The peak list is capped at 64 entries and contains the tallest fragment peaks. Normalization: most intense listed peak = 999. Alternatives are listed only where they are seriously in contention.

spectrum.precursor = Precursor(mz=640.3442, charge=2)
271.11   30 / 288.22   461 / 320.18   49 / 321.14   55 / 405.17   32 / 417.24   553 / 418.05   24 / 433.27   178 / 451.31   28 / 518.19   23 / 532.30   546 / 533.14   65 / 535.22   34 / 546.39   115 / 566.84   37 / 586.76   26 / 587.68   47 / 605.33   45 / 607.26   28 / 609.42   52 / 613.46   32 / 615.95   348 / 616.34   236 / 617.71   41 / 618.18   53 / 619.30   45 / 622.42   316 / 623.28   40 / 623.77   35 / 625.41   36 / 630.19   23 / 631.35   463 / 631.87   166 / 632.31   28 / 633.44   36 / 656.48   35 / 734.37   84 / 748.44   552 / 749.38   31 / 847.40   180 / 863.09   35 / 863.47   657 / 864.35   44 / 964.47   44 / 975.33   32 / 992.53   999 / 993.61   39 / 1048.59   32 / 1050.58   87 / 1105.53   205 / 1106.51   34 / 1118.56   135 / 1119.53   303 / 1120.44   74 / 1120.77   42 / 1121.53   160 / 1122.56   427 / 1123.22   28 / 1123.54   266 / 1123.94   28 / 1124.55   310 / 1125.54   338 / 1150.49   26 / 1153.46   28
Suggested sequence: [+304.2071]-QLSDDELR
Posterior probability: 0.99
Modifications: a TMTpro tag on the N-terminus
Calculated monoisotopic mass: 1278.6740 Da
Precursor error: -0.1 ppm
Backbone bonds with an ion: 7 of 7
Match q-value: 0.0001
From protein: Transamidase GatB domain protein (KY5_4329, A0A291QCX2)
Protein positions: 96-103
Taxon: Streptomyces formicae
Observed mass: 1278.674 Da
Order not fixed by the main ion series: none
Interpreted peaks: {"b6": 992.53, "b5": 863.47, "y3": 417.24, "b4": 748.44, "y4": 532.30, "parent-H2O(2+)": 631.35, "y2": 288.22, "b3-NH3": 616.34, "b7": 1105.53, "y7": 847.40, "b1": 433.27, "b2": 546.39, "y6": 734.37, "y4+i": 533.14, "a3": 605.33, "b5+i": 864.35, "a6": 964.47, "b6+i": 993.61, "b3": 633.44, "b7+i": 1106.51, "b4+i": 749.38, "y2-NH3": 271.11, "y3+i": 418.05}

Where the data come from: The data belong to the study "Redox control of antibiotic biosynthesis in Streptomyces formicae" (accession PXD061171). The analysed material came from Streptomyces formicae. Sample conditions: material: whole-cell biomass; medium: SFM agar; time: 5 days growth. Protease for the digest: trypsin. Spectra were acquired by CID fragmentation; the instrument was Orbitrap Eclipse. The fragment scans are low resolution (about ±0.5 m/z).